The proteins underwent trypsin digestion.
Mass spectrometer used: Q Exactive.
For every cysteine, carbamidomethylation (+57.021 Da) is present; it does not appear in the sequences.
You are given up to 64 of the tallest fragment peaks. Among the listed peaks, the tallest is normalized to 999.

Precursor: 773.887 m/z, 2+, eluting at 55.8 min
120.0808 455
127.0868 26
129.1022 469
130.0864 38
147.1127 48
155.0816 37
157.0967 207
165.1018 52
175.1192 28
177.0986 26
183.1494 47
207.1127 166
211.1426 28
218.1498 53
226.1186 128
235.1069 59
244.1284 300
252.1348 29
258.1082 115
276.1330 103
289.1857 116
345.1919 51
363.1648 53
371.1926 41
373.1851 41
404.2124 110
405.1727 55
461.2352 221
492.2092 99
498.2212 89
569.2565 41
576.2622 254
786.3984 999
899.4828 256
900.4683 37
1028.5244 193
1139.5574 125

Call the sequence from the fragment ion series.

The precursor has m/z 773.887 and charge 2+, which gives a neutral mass of 1545.759 Da.

The y series is read from the C-terminus and starts from water plus a proton (19.018):
y1 147.1127: +128.0949 = K
y2 218.1498: +71.0371 = A
y3 289.1857: +71.0359 = A
y4 404.2124: +115.0267 = a mass that would fit D
y5 461.2352: +57.0228 = G
y6 576.2622: +115.0270 = D
y8 786.3984: +210.1362 = a gap (could be L/I + P, in either order)
y9 899.4828: +113.0844 = L/I
y10 1028.5244: +129.0416 = E
Beyond the last y ion, up to the whole peptide (MH+): 518.24 = a gap that this step does not resolve

b ions in order from the N-terminus, measured from a proton (1.007):
b(n) 157.0967: +156.0894 = a gap (could be R, or G + V, in either order)
b(n) 244.1284: +87.0317 = S

Given the precursor mass, the b ion at 244.1284 and the y ion at 1028.5244 break bonds that are 275.12 apart: a gap (could be F + Q, or K + M(+15.99), in either order)

Reading, N- to C-terminus: [gap 156.0894]S[gap 275.12]EL[gap 210.1362]DG[gap 115.0267]AAK (unresolved stretches are given as masses). L stands for leucine or isoleucine, which have the same mass.

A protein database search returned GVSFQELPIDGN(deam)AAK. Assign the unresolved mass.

GV weighs 156.090, for the gap of 156.0894.
FQ weighs 275.127, for the gap of 275.12.
PI weighs 210.137, for the gap of 210.1362.
N(deam) weighs 115.027, for the gap of 115.0267.
Calculated mass 1545.767 Da; observed 1545.759 Da.

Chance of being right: 99%
Peak identities: [(147.1127, "y1"), (218.1498, "y2"), (289.1857, "y3"), (404.2124, "y4"), (461.2352, "y5"), (576.2622, "y6"), (786.3984, "y8"), (899.4828, "y9"), (1028.5244, "y10"), (157.0967, "b2"), (244.1284, "b3"), (130.0864, "y1-NH3"), (1139.5574, "y11-NH3"), (226.1186, "b3-H2O"), (373.1851, "b4-H2O"), (129.1022, "a2"), (183.1494, "internal LP-CO"), (207.1127, "internal SF-CO"), (211.1426, "internal LP"), (235.1069, "internal SF"), (258.1082, "internal QE"), (276.1330, "internal FQ"), (363.1648, "internal SFQ"), (371.1926, "internal QEL"), (492.2092, "internal SFQE"), (498.2212, "internal PIDGN(deam)"), (569.2565, "internal PIDGN(deam)A"), (120.0808, "imm(F)")]